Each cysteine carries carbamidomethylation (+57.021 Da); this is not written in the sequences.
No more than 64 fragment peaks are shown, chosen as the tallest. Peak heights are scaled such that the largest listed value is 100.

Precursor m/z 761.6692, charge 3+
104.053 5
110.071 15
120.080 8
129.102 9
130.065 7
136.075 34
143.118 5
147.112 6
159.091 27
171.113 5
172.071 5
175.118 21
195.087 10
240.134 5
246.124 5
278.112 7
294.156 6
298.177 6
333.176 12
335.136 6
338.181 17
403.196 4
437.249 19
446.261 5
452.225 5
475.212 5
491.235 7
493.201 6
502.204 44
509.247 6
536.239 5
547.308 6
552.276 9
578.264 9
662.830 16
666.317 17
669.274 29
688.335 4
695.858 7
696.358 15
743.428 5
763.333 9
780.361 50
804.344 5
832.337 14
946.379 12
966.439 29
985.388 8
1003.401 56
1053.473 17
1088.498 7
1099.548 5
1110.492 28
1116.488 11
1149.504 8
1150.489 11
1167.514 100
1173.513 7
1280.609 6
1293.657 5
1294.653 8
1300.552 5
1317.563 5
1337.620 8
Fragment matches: y10 (1167.514); b10 (1003.401); y6 (780.361); b10^2 (502.204); immonium Y (136.075); b7 (669.274); y7 (966.439); y9 (1110.492); immonium W (159.091); y1 (175.118); y3 (437.249); y8 (1053.473); y2 (338.181); y5 (666.317); immonium H (110.071); b8 (832.337); b9 (946.379); b11 (1116.488); y10-NH3 (1150.489); b2 (195.087); y4 (552.276); y6-NH3 (763.333); b10-H2O (985.388); y10-H2O (1149.504); y12 (1337.620); b12 (1173.513); b6-H2O (491.235); a11 (1088.498); internal YN (278.112); internal YNG (335.136); b6 (509.247); b3 (294.156); y11 (1280.609); b10-H2O^2 (493.201); b14 (1317.563); internal GL-CO (143.118); a8 (804.344); b5 (452.225); y7-NH3^2 (475.212); b6-H2O^2 (246.124); internal NG (172.071); internal GL (171.113)
Proposed sequence: HGVGTGCYNGLGGSWNNDVYR
Certainty: 0.99
PTMs: only the fixed ones | Elemental formula: C97H139N31O32S | Monoisotopic mass: 2281.9923 Da | Precursor mass error: -2.9 ppm | Matched intensity: 82% | Backbone bonds with an ion: 18 of 20 | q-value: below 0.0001 | Protein: Uncharacterized protein LOC116302554 (LOC116302554, A0A6P8IME2) | Residues: 447-467 | Precursor neutral mass: 2281.986 Da | Order not shown by the fragments: H1-G2, G4-T5

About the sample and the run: Taxon: Actinia fragacea. Experimental condition: material: nematocysts; extract: SDT buffer protein extract, trypsin digest. Digestion protease: trypsin. The experiment used Q Exactive HF as its mass spectrometer.